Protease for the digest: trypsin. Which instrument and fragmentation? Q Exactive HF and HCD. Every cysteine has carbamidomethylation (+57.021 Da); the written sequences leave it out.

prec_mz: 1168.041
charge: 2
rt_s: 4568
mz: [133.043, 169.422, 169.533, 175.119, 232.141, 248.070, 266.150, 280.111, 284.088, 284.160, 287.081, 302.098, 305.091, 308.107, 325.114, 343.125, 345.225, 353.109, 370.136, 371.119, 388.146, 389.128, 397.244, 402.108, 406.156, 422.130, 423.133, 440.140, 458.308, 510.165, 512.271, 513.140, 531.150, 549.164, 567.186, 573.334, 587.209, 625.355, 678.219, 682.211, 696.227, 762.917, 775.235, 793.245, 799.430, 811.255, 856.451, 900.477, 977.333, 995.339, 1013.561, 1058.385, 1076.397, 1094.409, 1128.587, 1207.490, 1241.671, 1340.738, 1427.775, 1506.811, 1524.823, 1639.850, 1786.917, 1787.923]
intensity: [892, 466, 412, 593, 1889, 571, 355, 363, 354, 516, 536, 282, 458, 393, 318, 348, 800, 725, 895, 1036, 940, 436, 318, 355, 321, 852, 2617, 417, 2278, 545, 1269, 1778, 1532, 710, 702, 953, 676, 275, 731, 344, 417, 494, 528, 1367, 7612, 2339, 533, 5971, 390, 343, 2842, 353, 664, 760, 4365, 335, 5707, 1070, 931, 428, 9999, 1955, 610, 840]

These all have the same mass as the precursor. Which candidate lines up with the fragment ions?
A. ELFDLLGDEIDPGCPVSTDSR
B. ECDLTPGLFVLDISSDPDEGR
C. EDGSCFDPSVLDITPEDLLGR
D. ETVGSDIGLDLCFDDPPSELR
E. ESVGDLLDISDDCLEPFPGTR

EDGSCFDPSVLDITPEDLLGR (C).

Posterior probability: 99%
Labelled peaks: 133.043 imm C(cam); 175.119 y1; 232.141 y2; 248.070 internal-SC; 266.150 internal-PSV-H2O; 280.111 internal-CF-CO; 284.088 b3-H2O; 284.160 internal-PSV; 287.081 internal-GSC-H2O; 302.098 b3; 305.091 internal-GSC; 308.107 internal-CF; 345.225 y3; 371.119 b4-H2O; 389.128 b4; 397.244 internal-PSVL; 423.133 internal-CFD; 458.308 y4; 510.165 internal-SCFD; 512.271 internal-PSVLD; 531.150 b5-H2O; 549.164 b5; 573.334 y5; 625.355 internal-PSVLDI; 678.219 b6-H2O; 696.227 b6; 762.917 y14(2+); 793.245 b7-H2O; 799.430 y7; 811.255 b7; 900.477 y8; 977.333 b9-H2O; 995.339 b9; 1013.561 y9; 1076.397 b10-H2O; 1094.409 b10; 1128.587 y10; 1207.490 b11; 1241.671 y11; 1340.738 y12; 1427.775 y13; 1506.811 y14-H2O; 1524.823 y14; 1639.850 y15; 1786.917 y16; 1787.923 y16 13C